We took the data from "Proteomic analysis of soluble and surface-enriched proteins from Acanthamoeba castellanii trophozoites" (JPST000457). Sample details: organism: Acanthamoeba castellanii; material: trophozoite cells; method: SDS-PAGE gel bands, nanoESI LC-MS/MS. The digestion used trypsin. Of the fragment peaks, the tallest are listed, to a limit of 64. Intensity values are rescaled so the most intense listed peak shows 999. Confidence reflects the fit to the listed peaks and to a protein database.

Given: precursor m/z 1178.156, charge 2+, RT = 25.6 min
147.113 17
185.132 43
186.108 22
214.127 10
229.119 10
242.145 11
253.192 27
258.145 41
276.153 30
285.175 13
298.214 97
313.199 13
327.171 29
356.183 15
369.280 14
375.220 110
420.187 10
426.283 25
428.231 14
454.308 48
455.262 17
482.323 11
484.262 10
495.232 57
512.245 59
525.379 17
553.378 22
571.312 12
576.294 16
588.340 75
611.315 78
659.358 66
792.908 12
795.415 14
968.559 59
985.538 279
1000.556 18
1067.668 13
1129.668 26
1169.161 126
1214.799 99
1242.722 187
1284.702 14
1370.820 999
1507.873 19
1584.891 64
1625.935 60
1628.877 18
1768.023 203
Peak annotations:
- y1 +K, 147.113
- y2 +E, 276.153
- y3 +V, 375.220
- y5 +NV, 588.340
- y10, 985.538
- b2 +AI, 185.132
- b3 +L, 298.214
- b10, 1129.668
- b11 +I, 1242.722
- b12 +Q, 1370.820
- b15 +PGT, 1625.935
- b17 +AA, 1768.023
- y2-H2O, 258.145
- y5-NH3, 571.312
- b14-NH3, 1507.873
- precursor-H2O 2+, 1169.161
- internal VE, 229.119
Assignment: AILIGVYNE[Methyl]K[Methyl]IQPGTAANVVEK
Assignment confidence: 35%
Other candidates: none
Observed mass: 2354.297 Da